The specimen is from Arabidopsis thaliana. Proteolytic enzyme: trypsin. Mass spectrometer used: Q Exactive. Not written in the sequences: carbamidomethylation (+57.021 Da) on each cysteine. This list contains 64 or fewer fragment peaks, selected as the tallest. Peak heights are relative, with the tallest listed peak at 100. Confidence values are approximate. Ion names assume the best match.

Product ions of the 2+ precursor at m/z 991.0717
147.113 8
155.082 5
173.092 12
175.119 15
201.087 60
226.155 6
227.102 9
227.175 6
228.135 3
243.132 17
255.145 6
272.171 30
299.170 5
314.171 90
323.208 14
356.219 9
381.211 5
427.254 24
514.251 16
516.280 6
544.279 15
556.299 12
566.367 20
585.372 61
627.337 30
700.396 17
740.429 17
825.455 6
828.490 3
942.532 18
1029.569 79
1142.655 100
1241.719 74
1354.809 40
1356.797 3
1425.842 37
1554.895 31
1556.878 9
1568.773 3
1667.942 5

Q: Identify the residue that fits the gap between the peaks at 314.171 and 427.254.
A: Measured gap 113.083 versus residue mass 113.084: a match to leucine or isoleucine (L/I).

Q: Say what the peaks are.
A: 175.119 = y1 +R, 272.171 = y2 +P, 585.372 = y5 +VTI, 700.396 = y6 +D, 828.490 = y7 +K, 942.532 = y8 +N, 1029.569 = y9 +S, 1142.655 = y10 +I, 1241.719 = y11 +V, 1354.809 = y12 +L, 1425.842 = y13 +A, 1554.895 = y14 +E, 201.087 = b2 +AE, 314.171 = b3 +L, 427.254 = b4 +L, 556.299 = b5 +E, 627.337 = b6 +A, 740.429 = b7 +L, 255.145 = y2-NH3, 173.092 = a2, 227.175 = internal-LL, 243.132 = internal-EL, 356.219 = internal-ELL

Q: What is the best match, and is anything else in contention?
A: AELLEALVISNKDVTIPR, near certain

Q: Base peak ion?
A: m/z 1142.655 = y10; the last 10 residues (ISNKDVTIPR), charge 1+.

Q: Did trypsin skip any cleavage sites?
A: The number of missed sites is 1: after K12.